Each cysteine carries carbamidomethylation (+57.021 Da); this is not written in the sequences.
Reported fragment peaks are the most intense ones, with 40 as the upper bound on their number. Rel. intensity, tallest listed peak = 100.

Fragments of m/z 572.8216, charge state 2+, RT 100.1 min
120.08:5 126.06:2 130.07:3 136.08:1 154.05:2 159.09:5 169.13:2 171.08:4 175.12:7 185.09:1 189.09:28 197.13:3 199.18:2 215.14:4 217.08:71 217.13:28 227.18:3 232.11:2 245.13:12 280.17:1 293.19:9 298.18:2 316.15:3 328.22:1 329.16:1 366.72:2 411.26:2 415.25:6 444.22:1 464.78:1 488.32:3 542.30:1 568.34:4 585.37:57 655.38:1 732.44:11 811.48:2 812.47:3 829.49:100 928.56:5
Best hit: SEVPFPSLIR
Assignment confidence: 0.99
Formula: C53H85N13O15
Mass error: -0.1 ppm
Share of listed intensity explained: 93%
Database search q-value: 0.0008
From protein: Oxygen-regulated protein 1 (RP1, Q8MJ05)
Organism: Bos taurus
Neutral mass: 1143.629 Da
Stretches of unproven order: S1-E2, S7-I9
Peaks accounted for: y1 (175.12); y4 (488.32); y5 (585.37); y5^2 (293.19); y6 (732.44); y6^2 (366.72); y7 (829.49); y7^2 (415.25); y8 (928.56); y8^2 (464.78); b2 (217.08); b3 (316.15); y5-NH3 (568.34); y7-H2O (811.48); y7-NH3 (812.47); a2 (189.09); int VP-CO (169.13); int PS (185.09); int VP (197.13); int LI-CO (199.18); int PF-CO (217.13); int LI (227.18); int PF (245.13); int PSL-H2O (280.17); int PSL (298.18); int PSLI (411.26); int PFPSL (542.30); int PFPSLI (655.38); F immonium (120.08)

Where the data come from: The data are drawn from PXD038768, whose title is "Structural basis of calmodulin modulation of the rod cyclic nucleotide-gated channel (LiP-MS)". Sample organism: Bos taurus. The sample: material: rod outer segment membranes. Protease for the digest: trypsin. Mass spectrometer: Orbitrap Exploris 480. Fragmentation method: HCD.